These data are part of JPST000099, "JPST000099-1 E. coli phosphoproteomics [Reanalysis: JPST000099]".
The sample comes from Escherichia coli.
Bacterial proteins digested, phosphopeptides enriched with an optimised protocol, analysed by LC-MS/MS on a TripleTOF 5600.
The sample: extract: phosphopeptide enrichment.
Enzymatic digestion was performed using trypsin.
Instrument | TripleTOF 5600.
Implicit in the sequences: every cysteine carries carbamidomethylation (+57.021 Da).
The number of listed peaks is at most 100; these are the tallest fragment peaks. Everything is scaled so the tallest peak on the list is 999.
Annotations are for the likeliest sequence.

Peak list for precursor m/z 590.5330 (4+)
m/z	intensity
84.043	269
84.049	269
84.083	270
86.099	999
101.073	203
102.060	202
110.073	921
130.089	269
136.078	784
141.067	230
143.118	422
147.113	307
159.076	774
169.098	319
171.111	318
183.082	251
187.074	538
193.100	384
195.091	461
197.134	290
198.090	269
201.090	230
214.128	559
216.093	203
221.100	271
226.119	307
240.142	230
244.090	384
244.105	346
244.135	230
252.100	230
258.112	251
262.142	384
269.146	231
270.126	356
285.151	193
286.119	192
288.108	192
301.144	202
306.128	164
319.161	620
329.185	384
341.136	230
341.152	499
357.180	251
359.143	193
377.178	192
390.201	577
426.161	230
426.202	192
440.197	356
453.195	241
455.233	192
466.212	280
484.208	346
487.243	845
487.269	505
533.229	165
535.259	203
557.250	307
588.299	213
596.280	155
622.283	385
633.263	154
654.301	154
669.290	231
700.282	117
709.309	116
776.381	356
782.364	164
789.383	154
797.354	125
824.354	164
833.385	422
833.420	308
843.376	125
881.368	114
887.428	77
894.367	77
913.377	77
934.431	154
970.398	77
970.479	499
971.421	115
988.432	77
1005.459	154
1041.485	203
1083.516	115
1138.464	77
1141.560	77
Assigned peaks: 147.113: y1+, 262.142: y2+, 319.161: y3+, 390.201: y4+, 487.243: y5+, 588.299: y6+, 776.381: y8+, 833.385: y9+, 1041.485: y11+, 187.074: b2+, 244.090: b3+, 357.180: b4+, 557.250: b6+, 159.076: a2+, 226.119: internal PAG, 86.099: Imm-L/I, 110.073: Imm-H, 136.078: Imm-Y
Putative peptide: DAGIEASQIGYVNAHGTSTPAGDK (99%)
PTMs: none
Theoretical neutral mass: 2358.1088 Da
Precursor error: -2.5 ppm
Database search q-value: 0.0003
Organism: Escherichia coli
Stretches of unproven order: D1-A2, E5-A6, S7-N13, A14-H15, T17-S18